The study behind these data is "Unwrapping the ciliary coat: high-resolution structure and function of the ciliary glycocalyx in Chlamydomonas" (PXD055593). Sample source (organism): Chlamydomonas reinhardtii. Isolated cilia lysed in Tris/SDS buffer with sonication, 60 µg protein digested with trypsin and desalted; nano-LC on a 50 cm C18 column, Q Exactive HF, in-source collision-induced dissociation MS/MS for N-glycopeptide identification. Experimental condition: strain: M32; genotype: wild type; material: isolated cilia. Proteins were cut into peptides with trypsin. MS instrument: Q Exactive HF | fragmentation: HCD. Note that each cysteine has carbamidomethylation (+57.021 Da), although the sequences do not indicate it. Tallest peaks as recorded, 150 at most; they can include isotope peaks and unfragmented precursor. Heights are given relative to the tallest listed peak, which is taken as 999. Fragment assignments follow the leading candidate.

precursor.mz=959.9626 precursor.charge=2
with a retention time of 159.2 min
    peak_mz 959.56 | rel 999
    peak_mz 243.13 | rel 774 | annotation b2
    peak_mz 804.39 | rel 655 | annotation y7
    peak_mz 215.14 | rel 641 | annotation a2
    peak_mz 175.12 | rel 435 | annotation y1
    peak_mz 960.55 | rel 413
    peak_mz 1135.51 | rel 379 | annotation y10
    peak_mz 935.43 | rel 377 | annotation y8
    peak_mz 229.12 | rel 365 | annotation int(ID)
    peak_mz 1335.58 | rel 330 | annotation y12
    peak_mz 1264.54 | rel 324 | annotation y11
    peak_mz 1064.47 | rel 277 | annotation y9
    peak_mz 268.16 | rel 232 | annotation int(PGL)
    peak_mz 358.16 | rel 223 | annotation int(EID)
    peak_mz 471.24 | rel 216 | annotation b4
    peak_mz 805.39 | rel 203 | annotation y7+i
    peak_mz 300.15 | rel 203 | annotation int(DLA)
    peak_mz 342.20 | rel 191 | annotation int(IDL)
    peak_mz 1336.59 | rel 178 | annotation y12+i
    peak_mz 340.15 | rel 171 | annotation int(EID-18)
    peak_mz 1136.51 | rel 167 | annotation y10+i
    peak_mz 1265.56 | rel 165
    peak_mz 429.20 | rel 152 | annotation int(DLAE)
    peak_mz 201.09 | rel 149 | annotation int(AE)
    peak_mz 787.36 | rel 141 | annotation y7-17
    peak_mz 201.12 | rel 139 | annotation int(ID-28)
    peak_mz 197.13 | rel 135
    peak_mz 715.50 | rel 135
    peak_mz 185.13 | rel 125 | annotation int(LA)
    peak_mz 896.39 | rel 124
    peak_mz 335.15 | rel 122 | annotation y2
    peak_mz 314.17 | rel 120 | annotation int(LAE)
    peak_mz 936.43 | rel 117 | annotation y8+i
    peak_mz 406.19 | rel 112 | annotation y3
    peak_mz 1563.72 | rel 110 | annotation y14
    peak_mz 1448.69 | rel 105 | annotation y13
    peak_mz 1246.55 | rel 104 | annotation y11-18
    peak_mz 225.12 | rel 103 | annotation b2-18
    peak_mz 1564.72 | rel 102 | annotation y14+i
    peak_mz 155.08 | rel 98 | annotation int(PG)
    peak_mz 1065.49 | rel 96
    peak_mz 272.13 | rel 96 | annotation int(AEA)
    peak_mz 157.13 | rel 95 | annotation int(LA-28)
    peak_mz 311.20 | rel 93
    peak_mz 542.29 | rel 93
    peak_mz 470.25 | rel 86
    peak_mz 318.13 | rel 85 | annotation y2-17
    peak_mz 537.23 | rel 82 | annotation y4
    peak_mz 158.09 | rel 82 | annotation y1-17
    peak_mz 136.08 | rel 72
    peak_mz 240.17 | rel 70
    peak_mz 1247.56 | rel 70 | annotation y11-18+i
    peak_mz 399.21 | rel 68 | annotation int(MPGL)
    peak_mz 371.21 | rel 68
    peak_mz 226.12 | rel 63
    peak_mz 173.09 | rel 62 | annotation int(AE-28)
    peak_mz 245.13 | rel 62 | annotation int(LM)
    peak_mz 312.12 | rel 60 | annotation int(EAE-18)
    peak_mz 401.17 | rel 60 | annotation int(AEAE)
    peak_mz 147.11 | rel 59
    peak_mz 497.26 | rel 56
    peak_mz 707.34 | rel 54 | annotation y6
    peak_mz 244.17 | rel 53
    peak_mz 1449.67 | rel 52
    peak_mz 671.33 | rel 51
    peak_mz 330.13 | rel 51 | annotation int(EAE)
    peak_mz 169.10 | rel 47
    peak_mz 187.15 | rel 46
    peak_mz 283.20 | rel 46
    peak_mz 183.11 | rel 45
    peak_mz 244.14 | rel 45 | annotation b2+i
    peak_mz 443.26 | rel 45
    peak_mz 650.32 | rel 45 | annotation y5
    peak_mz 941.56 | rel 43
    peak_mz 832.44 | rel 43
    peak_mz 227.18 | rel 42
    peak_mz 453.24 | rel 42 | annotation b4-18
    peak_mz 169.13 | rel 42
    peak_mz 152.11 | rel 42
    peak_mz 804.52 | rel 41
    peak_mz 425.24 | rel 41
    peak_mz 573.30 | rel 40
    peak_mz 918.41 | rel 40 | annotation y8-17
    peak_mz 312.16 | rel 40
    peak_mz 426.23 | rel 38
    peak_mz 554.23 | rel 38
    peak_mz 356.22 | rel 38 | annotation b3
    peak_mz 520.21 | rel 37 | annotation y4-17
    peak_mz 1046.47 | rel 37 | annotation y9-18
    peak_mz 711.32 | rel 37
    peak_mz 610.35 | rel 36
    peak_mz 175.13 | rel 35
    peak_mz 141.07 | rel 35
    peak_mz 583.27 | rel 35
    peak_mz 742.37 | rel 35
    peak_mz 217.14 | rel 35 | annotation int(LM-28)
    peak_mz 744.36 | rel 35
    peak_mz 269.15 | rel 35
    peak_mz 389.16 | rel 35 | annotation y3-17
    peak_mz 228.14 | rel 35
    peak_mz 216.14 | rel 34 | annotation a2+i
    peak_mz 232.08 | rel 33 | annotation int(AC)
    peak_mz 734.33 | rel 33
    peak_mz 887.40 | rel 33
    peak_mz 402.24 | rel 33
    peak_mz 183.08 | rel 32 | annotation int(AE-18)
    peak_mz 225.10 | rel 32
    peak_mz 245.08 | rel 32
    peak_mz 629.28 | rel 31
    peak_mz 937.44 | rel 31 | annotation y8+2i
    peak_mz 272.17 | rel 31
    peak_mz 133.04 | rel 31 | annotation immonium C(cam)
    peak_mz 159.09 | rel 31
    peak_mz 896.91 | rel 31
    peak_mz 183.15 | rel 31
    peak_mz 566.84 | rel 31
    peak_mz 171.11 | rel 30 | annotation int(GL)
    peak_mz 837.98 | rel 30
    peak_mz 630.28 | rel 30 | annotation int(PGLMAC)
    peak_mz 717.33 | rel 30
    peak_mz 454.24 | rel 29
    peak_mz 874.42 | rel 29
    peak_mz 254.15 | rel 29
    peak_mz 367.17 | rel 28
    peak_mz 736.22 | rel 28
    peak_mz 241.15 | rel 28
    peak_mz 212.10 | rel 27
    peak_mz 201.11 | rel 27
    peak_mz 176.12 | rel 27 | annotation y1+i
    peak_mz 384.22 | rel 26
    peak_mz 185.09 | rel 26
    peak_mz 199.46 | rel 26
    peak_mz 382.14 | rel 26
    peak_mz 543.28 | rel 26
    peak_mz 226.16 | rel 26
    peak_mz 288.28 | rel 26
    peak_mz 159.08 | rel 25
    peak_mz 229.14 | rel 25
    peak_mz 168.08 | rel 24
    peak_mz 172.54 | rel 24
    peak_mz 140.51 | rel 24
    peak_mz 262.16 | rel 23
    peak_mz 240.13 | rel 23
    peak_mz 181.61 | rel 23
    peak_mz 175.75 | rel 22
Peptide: LEIDLAEAEMPGLMACR
How sure: 99%
Could also be: none in contention
PTMs: only the fixed ones
Calculated mass: 1917.8998 Da
Explained intensity: 66%
Bonds covered: 15 of 16
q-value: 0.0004
Residues the ladder does not order: L1-E2